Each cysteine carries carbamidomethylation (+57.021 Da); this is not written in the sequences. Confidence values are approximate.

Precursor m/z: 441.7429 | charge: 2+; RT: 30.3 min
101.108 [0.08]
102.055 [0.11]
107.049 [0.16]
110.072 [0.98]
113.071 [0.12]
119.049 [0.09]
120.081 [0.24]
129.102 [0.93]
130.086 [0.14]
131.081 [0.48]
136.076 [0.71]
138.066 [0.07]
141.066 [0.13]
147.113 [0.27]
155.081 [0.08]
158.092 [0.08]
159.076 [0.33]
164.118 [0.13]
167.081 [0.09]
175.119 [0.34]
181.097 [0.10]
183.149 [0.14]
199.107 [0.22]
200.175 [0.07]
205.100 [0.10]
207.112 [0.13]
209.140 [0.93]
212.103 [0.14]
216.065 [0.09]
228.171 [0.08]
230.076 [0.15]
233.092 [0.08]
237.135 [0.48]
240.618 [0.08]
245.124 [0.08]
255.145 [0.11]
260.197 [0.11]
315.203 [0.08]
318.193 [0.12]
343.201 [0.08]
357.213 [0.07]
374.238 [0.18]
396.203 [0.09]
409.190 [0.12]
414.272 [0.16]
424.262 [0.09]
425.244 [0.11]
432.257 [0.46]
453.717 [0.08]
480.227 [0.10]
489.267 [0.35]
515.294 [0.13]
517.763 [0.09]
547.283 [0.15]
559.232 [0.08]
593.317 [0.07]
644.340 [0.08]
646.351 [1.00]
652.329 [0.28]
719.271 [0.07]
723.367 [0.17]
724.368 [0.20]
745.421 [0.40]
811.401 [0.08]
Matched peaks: 175.119 y1 | 432.257 y4 | 547.283 y5 | 646.351 y6 | 745.421 y7 | 237.135 b2 | 158.092 y1-NH3 | 245.124 y2-NH3 | 318.193 b3-H2O | 209.140 a2 | 110.072 immonium H
Top hit: HVVDGISR (99%)
Elemental formula: C37H63N13O12
Explained intensity: 37%
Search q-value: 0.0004
Species: Mus musculus
Neutral mass: 881.471 Da
Order not shown by the fragments: G5-S7

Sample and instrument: Sample species: Mus musculus. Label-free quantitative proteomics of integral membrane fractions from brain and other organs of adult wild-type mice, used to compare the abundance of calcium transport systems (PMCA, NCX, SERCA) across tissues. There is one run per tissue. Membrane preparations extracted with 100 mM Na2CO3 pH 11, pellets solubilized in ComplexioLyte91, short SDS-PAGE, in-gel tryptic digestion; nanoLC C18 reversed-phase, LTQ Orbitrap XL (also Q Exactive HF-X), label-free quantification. Digestion enzyme: trypsin.